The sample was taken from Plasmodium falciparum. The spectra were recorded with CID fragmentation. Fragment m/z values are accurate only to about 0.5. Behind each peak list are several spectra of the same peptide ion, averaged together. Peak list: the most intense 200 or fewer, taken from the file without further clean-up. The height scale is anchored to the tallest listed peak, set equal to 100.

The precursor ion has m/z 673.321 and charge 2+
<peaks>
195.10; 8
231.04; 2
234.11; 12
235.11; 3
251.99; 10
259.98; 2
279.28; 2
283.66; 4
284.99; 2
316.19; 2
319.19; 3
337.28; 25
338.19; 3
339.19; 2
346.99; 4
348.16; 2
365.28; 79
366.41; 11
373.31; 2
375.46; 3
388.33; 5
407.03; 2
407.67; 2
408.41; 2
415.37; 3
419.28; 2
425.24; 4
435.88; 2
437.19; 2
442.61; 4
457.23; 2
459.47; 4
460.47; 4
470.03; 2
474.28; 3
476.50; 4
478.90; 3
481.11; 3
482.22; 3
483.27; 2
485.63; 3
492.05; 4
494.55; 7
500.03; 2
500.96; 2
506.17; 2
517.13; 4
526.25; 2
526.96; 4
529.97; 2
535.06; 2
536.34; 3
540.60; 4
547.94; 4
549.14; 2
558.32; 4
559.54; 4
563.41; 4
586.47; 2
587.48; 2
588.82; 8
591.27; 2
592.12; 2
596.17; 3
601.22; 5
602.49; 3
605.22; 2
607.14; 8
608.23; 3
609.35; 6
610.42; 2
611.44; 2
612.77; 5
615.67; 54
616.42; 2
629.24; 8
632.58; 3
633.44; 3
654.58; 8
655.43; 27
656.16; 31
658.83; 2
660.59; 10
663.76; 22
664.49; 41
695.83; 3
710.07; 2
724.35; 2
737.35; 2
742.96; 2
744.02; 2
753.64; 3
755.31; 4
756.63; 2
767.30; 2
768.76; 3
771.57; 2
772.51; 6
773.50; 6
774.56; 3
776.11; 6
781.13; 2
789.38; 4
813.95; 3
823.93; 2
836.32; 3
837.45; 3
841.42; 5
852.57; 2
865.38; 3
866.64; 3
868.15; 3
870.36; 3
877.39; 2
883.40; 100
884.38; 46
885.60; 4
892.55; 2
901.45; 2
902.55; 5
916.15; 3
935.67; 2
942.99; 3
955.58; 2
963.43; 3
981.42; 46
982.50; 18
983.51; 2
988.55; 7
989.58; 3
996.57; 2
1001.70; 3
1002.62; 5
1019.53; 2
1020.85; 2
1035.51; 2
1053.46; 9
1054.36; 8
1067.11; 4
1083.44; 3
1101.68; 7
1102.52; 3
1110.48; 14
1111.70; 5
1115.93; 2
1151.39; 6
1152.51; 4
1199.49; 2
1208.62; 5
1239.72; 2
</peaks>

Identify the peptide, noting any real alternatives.
HGGIPFYS[+79.9663]FLK
Probability: 0.99
Other candidates: none found

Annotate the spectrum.
195.10 [b2]; 234.11 [b3-H2O]; 251.99 [b3]; 337.28 [a4]; 365.28 [b4]; 366.41 [b4 13C]; 609.35 [b6]; 610.42 [b6 13C]; 664.49 [precursor-H2O^2]; 737.35 [y5]; 841.42 [b8-H3PO4]; 883.40 [y7-H3PO4]; 884.38 [y6]; 963.43 [y7-H2O]; 981.42 [y7]; 982.50 [y7 13C]; 988.55 [b9-H3PO4]; 989.58 [b9-H3PO4 13C]; 996.57 [y8-H3PO4]; 1053.46 [y9-H3PO4]; 1101.68 [b10-H3PO4]; 1102.52 [b10-H3PO4 13C]; 1110.48 [y10-H3PO4]; 1208.62 [y10]

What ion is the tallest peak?
The ion y7-H3PO4 gives the peak at m/z 883.40; it corresponds to the last 7 residues (PFYSFLK), charge 1+ after loss of phosphoric acid.